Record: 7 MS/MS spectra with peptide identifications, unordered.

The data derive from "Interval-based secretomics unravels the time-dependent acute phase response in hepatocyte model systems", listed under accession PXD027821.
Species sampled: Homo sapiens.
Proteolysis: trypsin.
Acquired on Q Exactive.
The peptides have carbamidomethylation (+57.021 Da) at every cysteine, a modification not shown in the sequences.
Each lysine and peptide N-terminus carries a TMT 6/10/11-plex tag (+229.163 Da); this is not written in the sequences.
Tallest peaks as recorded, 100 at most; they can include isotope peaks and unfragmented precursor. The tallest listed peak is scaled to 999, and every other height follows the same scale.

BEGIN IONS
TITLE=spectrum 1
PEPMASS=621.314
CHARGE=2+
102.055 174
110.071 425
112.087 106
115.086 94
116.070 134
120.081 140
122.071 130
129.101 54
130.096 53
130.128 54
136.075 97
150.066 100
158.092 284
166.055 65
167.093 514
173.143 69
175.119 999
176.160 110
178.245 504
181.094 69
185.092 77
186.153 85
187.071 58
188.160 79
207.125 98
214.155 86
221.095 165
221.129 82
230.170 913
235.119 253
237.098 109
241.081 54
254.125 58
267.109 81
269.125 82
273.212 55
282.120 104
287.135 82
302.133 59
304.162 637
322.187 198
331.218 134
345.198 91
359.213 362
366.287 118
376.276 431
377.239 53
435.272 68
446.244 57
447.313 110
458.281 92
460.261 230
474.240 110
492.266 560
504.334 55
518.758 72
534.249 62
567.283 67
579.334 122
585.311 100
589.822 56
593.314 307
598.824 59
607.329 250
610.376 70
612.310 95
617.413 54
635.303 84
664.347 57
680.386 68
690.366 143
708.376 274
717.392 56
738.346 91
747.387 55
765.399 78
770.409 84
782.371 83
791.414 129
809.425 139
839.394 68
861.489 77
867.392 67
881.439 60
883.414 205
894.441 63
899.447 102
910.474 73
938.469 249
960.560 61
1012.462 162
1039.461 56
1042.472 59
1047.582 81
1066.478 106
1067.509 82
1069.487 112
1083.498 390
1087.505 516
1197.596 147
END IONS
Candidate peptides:
1. ETFTTEER (confident)
Mods: only the fixed ones | Calculated monoisotopic mass: 1240.6138 Da | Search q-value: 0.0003 | Species: Homo sapiens
Interpreted peaks:
- 175.119: y_1
- 230.170: cleaved tag
- 304.162: y_2
- 359.213: b_1
- 158.092: y_1-NH3
- 708.376: b_4
- 607.329: b_3
- 938.469: b_6
- 460.261: b_2
- 883.414: y_7
- 102.055: E immonium
- 690.366: b_4-H2O
- 120.081: F immonium
- 809.425: b_5
- 331.218: a_1
- 791.414: b_5-H2O
- 579.334: a_3
- 112.087: R-NH3 immonium
- 612.310: precursor-H2O^2
- 635.303: y_5
- 782.371: y_6
- 1067.509: b_7
- 287.135: y_2-NH3
- 910.474: a_6
- 680.386: a_4
- 534.249: y_4
- 130.128: tag reporter

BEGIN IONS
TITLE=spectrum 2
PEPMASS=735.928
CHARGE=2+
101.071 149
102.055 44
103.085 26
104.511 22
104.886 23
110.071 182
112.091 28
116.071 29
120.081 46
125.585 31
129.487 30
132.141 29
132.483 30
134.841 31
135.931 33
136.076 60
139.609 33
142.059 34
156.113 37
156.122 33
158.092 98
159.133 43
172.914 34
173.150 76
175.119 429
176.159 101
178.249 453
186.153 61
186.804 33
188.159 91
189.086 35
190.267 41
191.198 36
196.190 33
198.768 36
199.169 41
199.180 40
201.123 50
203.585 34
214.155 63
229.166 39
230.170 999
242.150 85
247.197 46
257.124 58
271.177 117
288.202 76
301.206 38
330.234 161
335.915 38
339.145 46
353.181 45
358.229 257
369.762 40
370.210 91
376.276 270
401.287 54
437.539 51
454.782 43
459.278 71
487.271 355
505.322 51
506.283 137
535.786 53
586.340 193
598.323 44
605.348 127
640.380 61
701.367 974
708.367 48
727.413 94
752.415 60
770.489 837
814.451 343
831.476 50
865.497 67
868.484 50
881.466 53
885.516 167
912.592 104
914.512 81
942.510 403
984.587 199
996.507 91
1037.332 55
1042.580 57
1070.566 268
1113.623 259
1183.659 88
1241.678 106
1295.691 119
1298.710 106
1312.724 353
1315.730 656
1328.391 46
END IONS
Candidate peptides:
1. QEVDLQQLIR (confident)
Mods: only the fixed ones | Calculated monoisotopic mass: 1469.8405 Da | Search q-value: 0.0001 | Species: Homo sapiens
Interpreted peaks:
- 230.170: cleaved tag
- 701.367: b_4
- 770.489: y_6
- 175.119: y_1
- 942.510: b_6
- 487.271: b_2
- 814.451: b_5
- 1070.566: b_7
- 1113.623: y_9
- 358.229: b_1
- 984.587: y_8
- 586.340: b_3
- 885.516: y_7
- 330.234: a_1
- 101.071: Q immonium
- 271.177: y_2-NH3
- 158.092: y_1-NH3
- 727.413: precursor-NH3^2
- 370.210: int LQQ
- 1183.659: b_8
- 242.150: int LQ
- 914.512: a_6
- 288.202: y_2
- 459.278: a_2
- 214.155: int LQ-CO
- 640.380: y_5-NH3
- 257.124: int QQ
- 1042.580: a_7
- 401.287: y_3
- 868.484: y_7-NH3
- 102.055: E immonium

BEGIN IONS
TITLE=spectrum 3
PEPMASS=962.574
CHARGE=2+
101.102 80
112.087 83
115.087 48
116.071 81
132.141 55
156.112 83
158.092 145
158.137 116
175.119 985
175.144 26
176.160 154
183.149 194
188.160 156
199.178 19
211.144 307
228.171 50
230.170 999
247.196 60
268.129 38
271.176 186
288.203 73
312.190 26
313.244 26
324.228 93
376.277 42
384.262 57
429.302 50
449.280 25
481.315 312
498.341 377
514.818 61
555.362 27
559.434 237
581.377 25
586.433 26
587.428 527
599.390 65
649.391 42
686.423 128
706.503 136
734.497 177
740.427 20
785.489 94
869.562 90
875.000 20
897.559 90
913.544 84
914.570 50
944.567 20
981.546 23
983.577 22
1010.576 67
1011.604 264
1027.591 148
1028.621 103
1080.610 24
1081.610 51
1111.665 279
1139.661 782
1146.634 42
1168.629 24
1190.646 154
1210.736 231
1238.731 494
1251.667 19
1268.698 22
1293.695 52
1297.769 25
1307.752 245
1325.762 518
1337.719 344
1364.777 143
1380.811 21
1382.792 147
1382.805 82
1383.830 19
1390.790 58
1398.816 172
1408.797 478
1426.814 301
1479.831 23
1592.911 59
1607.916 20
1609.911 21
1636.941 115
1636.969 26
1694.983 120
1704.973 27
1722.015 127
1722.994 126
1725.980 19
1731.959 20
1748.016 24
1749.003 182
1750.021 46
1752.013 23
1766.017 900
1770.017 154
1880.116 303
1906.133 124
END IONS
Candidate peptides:
1. KFYNQVSTPLLR (confident)
Mods: only the fixed ones | Calculated monoisotopic mass: 1923.1348 Da | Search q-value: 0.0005 | Species: Homo sapiens
Interpreted peaks:
- 230.170: cleaved tag
- 175.119: y_1
- 1139.661: b_5
- 587.428: b_1
- 1325.762: b_7
- 1238.731: b_6
- 1408.797: b_8-H2O
- 498.341: y_4
- 1337.719: y_11
- 481.315: y_4-NH3
- 211.144: int PL
- 1426.814: b_8
- 1111.665: a_5
- 1011.604: b_4
- 1307.752: b_7-H2O
- 559.434: a_1
- 1210.736: a_6
- 183.149: int PL-CO
- 271.176: y_2-NH3
- 734.497: b_2
- 1398.816: a_8
- 1190.646: y_10
- 1027.591: y_9
- 158.092: y_1-NH3
- 706.503: a_2
- 686.423: y_6
- 1636.941: b_10
- 785.489: y_7
- 324.228: int PLL
- 869.562: a_3
- 897.559: b_3
- 913.544: y_8
- 112.087: R-NH3 immonium
- 288.203: y_2
- 599.390: y_5
- 384.262: y_3-NH3
- 312.190: int TPL
- 1297.769: a_7
- 581.377: y_5-H2O

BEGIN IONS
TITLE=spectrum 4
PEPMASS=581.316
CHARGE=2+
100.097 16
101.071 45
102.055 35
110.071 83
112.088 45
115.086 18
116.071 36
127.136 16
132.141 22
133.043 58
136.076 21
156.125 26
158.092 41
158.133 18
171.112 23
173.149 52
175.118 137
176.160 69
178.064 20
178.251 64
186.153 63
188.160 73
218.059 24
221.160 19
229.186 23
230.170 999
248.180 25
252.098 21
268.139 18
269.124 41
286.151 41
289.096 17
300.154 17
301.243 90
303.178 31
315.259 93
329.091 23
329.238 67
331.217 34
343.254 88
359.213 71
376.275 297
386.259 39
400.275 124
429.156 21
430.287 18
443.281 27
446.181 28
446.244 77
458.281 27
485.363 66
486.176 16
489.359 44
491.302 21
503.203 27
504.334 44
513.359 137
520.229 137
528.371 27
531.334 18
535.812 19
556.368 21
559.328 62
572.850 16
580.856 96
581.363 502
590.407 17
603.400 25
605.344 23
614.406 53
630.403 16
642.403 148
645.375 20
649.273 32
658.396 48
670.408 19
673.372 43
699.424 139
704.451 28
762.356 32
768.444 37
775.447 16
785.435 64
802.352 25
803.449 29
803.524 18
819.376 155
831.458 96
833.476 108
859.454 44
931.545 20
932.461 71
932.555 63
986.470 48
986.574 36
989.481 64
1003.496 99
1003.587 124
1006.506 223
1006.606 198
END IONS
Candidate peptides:
1. LGLEGCQR (confident)
Mods: only the fixed ones | Calculated monoisotopic mass: 1160.6175 Da | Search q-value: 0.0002 | Species: Homo sapiens
Interpreted peaks:
- 230.170: cleaved tag
- 819.376: y_7
- 642.403: b_4
- 699.424: b_5
- 513.359: b_3
- 520.229: y_4
- 175.118: y_1
- 400.275: b_2
- 831.458: a_6
- 315.259: a_1
- 343.254: b_1
- 485.363: a_3
- 133.043: C(cam) immonium
- 614.406: a_4
- 112.088: R-NH3 immonium
- 101.071: Q immonium
- 859.454: b_6
- 158.092: y_1-NH3
- 286.151: y_2-NH3
- 102.055: E immonium
- 649.273: y_5
- 762.356: y_6
- 303.178: y_2
- 446.181: y_3-NH3
- 503.203: y_4-NH3
- 802.352: y_7-NH3
- 300.154: int GLE
- 127.136: tag reporter

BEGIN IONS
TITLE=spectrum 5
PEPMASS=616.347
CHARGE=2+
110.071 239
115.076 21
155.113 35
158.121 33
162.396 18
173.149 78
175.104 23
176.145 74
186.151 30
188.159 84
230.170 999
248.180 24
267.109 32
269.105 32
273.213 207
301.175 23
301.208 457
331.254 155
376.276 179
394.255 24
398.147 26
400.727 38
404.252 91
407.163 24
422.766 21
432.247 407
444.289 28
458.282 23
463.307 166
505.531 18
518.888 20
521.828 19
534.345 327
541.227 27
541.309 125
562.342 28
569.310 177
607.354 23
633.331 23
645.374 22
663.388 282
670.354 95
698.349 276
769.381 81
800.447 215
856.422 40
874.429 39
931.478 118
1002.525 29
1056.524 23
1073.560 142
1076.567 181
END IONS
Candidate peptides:
1. AMHEASK (confident)
Mods: only the fixed ones | Calculated monoisotopic mass: 1230.6796 Da | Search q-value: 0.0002 | Species: Homo sapiens
Interpreted peaks:
- 230.170: cleaved tag
- 301.208: b_1
- 432.247: b_2
- 534.345: y_3
- 663.388: y_4
- 698.349: b_4
- 110.071: H immonium
- 800.447: y_5
- 273.213: a_1
- 376.276: y_1
- 569.310: b_3
- 463.307: y_2
- 541.309: a_3
- 931.478: y_6
- 670.354: a_4
- 404.252: a_2
- 769.381: b_5
- 856.422: b_6
- 400.727: y_5^2
- 269.105: int MH
- 267.109: int HE
- 398.147: int MHE
- 645.374: y_4-H2O

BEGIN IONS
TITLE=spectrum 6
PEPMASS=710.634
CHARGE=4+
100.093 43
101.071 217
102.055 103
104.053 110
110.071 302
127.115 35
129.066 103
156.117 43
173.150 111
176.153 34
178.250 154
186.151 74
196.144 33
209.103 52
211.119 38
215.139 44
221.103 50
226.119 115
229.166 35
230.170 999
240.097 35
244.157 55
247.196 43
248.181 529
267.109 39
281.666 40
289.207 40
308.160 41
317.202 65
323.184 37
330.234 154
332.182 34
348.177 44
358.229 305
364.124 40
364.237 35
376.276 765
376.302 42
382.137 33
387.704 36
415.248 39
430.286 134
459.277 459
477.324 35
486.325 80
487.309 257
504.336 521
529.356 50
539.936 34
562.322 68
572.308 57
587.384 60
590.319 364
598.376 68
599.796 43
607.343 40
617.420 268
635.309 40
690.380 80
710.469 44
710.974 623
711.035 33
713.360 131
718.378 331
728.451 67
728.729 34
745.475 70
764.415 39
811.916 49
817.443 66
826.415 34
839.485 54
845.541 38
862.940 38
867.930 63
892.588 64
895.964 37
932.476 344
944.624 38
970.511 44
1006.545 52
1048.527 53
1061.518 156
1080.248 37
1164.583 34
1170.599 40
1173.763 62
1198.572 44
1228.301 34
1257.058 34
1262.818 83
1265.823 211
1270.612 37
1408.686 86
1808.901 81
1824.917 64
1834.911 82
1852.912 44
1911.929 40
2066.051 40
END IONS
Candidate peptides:
1. QTMQVDEHARPQTTLEQLQK (confident)
Mods: only the fixed ones | Calculated monoisotopic mass: 2838.5064 Da | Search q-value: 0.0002 | Species: Homo sapiens
Interpreted peaks:
- 230.170: cleaved tag
- 376.276: y_1
- 504.336: y_2
- 459.277: b_2
- 590.319: b_3
- 932.476: b_6
- 718.378: b_4
- 358.229: b_1
- 110.071: H immonium
- 617.420: y_3
- 487.309: y_2-NH3
- 101.071: Q immonium
- 1061.518: b_7
- 330.234: a_1
- 713.360: b_10^2
- 226.119: int PQ
- 104.053: M immonium
- 102.055: E immonium
- 1408.686: b_10-NH3
- 1834.911: b_14-H2O
- 690.380: a_4
- 486.325: y_2-H2O
- 745.475: y_4
- 562.322: a_3
- 728.451: y_4-NH3
- 817.443: b_5
- 1824.917: a_14
- 867.930: b_13-NH3^2
- 572.308: b_3-H2O
- 244.157: y_2-NH3^2
- 209.103: int HA
- 1852.912: b_14
- 1198.572: b_8
- 215.139: int TL
- 599.796: b_8^2
- 364.124: int DEH-H2O
- 635.309: b_9^2
- 267.109: int EH
- 382.137: int DEH

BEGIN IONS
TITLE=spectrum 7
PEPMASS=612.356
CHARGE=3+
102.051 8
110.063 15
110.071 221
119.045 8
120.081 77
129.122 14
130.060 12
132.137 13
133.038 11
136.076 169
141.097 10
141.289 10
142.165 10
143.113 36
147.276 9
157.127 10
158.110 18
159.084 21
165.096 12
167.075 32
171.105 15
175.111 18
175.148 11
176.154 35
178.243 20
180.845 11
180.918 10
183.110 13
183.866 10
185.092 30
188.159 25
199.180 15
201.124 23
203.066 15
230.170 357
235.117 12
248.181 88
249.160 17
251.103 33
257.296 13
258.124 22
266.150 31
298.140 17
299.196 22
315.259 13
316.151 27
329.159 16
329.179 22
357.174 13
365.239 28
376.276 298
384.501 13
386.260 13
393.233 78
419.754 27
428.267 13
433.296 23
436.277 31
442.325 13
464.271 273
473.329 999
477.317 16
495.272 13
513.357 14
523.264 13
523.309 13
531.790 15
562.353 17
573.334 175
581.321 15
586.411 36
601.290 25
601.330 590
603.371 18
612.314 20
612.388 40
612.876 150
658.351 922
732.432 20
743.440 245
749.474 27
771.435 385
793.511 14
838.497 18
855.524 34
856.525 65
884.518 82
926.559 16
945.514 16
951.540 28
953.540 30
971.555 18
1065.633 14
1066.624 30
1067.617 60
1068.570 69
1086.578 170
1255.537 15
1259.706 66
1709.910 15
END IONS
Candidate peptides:
1. YAHGLISDYIPK (confident)
Mods: only the fixed ones | Calculated monoisotopic mass: 1834.0395 Da | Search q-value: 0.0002 | Species: Homo sapiens
Interpreted peaks:
- 473.329: y_2
- 658.351: b_4
- 601.330: b_3
- 771.435: b_5
- 230.170: cleaved tag
- 376.276: y_1
- 464.271: b_2
- 743.440: a_5
- 110.071: H immonium
- 573.334: a_3
- 1086.578: b_8
- 136.076: Y immonium
- 884.518: b_6
- 393.233: b_1
- 1068.570: b_8-H2O
- 856.525: a_6
- 586.411: y_3
- 436.277: a_2
- 953.540: b_7-H2O
- 365.239: a_1
- 951.540: y_6
- 749.474: y_4
- 316.151: int ISD
- 201.124: int IS
- 971.555: b_7
- 298.140: int ISD-H2O
- 203.066: int SD